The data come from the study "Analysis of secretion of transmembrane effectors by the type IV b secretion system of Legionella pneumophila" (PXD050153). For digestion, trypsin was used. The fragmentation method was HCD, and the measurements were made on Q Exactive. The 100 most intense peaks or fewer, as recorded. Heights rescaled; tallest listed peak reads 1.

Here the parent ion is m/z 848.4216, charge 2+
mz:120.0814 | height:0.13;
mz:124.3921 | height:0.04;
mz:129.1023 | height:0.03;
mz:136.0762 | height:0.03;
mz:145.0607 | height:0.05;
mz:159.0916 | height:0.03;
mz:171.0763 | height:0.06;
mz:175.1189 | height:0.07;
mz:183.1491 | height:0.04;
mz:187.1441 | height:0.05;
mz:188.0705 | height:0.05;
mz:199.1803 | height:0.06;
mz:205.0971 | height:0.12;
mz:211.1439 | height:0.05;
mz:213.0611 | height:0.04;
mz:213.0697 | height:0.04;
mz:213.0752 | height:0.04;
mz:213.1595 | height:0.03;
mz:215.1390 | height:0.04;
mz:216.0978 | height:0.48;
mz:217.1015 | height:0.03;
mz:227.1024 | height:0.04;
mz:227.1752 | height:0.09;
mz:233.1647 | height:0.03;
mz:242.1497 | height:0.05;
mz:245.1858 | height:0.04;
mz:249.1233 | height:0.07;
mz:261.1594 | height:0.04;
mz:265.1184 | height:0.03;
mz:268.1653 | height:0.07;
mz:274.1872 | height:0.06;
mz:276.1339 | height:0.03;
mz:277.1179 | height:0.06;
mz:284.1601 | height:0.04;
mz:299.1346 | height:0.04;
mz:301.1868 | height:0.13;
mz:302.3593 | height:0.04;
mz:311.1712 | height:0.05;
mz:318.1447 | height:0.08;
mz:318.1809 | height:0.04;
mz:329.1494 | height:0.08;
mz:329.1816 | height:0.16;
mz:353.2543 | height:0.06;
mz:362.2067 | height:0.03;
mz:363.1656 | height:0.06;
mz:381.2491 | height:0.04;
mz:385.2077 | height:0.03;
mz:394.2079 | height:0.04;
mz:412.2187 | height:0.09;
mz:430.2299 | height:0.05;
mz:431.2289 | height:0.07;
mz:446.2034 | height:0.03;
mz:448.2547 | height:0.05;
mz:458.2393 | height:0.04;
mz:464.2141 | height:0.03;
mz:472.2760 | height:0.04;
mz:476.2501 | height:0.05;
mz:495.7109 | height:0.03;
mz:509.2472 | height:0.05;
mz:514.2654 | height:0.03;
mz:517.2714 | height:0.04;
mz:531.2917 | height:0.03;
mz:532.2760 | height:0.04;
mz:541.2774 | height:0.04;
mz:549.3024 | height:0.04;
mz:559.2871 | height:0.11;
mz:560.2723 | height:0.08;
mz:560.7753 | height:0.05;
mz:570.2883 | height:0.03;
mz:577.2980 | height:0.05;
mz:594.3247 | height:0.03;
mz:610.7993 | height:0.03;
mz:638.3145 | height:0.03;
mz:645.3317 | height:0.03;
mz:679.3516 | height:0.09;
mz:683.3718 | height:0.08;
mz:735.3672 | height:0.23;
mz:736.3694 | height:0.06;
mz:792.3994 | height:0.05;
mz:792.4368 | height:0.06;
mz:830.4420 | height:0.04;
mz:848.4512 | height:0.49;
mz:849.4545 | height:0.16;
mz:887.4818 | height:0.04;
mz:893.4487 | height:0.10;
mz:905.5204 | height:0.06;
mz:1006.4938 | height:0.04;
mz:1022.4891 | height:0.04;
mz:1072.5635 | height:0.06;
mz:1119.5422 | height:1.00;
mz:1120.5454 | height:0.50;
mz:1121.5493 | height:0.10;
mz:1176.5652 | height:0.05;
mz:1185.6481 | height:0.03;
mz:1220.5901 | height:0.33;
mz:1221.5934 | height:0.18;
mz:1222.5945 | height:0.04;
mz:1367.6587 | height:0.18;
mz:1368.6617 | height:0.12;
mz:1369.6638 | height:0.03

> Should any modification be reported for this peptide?
No, nothing to report.

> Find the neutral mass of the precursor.
The m/z less the proton mass (1.00728), all multiplied by 2, is 1694.829 Da.

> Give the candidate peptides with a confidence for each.
- SGALFTPETFQNEVR | 99%

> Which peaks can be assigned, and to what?
120.0814 -> immonium F; 145.0607 -> b2; 175.1189 -> y1; 216.0978 -> b3; 217.1015 -> b3 isotope; 227.1024 -> int(PE); 233.1647 -> int(LF-28); 242.1497 -> int(GAL); 249.1233 -> int(FT); 261.1594 -> int(LF); 274.1872 -> y2; 276.1339 -> int(FQ); 301.1868 -> a4; 311.1712 -> b4-18; 329.1816 -> b4; 362.2067 -> int(LFT); 448.2547 -> a5; 458.2393 -> b5-18; 476.2501 -> b5; 517.2714 -> y4; 549.3024 -> a6; 559.2871 -> b6-18; 560.2723 -> y9(2+); 560.7753 -> y9(2+) isotope; 577.2980 -> b6; 610.7993 -> y10(2+); 645.3317 -> y5; 792.3994 -> y6; 893.4487 -> y7; 1022.4891 -> y8; 1119.5422 -> y9; 1120.5454 -> y9 isotope; 1121.5493 -> y9 2nd isotope; 1220.5901 -> y10; 1221.5934 -> y10 isotope; 1222.5945 -> y10 2nd isotope; 1367.6587 -> y11; 1368.6617 -> y11 isotope; 1369.6638 -> y11 2nd isotope

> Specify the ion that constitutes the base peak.
The annotation at m/z 1119.5422 is y9, which stands for the last 9 residues (PETFQNEVR), charge 1+.

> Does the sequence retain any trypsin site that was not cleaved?
No, none.

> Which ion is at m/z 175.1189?
Identity of m/z 175.1189: y1 - the last residue (R), charge 1+.